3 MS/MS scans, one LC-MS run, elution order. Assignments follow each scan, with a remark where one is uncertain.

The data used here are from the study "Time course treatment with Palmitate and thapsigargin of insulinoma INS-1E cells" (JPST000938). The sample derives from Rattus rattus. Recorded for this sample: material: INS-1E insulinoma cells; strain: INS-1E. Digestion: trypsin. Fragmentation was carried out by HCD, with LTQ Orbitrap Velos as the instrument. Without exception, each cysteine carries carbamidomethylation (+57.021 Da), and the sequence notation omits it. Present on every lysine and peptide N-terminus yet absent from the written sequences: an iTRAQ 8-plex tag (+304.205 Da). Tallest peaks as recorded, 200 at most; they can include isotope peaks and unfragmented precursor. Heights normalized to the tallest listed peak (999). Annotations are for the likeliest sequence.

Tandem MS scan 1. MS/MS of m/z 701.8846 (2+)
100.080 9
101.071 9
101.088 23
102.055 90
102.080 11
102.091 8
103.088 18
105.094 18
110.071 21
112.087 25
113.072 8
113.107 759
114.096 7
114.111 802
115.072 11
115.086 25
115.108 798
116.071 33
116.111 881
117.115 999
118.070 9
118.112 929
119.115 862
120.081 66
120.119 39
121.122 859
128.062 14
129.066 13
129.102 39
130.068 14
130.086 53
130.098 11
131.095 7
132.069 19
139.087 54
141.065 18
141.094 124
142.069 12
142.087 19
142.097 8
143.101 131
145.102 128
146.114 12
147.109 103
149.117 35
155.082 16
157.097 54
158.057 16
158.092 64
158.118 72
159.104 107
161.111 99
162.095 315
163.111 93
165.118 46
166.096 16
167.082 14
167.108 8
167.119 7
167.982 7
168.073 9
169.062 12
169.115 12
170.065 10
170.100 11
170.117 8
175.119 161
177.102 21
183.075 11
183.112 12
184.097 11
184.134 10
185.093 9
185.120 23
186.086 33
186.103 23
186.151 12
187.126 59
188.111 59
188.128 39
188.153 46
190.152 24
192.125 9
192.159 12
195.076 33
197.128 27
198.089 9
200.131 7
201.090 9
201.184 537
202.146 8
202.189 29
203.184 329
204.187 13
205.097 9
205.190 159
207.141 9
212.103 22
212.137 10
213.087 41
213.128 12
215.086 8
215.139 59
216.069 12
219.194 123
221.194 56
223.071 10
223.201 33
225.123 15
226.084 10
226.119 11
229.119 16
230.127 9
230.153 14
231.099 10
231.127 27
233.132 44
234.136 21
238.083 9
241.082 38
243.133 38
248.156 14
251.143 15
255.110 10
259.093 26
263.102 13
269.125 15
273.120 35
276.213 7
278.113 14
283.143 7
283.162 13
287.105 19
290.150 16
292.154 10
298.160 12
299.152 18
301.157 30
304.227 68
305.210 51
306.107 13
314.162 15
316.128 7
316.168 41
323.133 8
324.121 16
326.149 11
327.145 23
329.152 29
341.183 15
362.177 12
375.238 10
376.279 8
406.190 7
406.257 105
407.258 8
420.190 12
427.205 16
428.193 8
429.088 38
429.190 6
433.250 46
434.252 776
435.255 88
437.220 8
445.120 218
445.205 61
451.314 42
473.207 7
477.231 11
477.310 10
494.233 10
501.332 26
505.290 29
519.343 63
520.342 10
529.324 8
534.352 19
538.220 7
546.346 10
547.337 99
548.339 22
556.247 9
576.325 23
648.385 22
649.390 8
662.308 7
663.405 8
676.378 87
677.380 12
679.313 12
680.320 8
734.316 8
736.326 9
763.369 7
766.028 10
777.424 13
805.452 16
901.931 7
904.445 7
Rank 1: unassigned
Measured neutral mass: 1401.755 Da

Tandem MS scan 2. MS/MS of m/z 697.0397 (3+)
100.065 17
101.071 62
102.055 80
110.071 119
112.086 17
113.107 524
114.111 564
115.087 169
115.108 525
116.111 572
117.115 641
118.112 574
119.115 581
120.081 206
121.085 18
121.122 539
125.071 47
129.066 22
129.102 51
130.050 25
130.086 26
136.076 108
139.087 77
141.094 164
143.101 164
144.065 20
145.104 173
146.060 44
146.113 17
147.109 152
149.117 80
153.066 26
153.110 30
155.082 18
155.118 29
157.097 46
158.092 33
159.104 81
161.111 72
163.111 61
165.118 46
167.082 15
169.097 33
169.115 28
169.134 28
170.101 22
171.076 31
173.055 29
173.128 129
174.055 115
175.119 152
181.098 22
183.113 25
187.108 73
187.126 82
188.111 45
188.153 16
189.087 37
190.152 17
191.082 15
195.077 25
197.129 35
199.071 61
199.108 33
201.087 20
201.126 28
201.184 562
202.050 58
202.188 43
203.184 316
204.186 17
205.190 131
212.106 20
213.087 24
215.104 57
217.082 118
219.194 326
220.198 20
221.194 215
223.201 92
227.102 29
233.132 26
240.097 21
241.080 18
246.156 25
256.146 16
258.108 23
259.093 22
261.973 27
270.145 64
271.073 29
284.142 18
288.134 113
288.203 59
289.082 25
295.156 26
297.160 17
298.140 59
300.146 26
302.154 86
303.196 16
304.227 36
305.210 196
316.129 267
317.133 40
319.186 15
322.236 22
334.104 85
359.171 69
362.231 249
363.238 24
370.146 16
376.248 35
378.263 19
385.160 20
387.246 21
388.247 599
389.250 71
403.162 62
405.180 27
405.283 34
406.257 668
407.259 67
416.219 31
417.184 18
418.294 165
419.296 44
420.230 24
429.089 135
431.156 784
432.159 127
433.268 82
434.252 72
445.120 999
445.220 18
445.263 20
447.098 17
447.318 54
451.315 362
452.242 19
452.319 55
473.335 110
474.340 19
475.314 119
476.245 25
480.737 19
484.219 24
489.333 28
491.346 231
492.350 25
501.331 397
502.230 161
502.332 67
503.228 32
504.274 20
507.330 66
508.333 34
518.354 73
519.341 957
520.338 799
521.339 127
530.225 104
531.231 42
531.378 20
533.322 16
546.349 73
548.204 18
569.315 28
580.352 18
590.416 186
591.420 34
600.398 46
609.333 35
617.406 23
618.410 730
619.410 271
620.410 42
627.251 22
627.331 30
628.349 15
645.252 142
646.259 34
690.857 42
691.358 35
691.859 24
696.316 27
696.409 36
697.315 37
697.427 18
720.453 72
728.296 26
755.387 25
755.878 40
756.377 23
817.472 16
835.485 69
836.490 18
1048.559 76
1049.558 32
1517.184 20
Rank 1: unknown
Measured neutral mass: 2088.097 Da

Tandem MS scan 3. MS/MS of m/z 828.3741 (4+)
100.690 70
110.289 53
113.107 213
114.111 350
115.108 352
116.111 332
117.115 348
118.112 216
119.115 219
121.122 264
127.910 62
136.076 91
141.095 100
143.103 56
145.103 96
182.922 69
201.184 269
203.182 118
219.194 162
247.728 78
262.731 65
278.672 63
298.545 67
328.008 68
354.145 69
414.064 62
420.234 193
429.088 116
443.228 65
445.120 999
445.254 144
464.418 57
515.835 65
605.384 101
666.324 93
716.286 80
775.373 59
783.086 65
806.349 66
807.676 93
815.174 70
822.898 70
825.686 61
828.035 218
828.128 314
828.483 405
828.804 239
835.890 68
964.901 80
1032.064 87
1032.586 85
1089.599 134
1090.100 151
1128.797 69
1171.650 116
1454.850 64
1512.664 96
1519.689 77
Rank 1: none found
Measured neutral mass: 3309.467 Da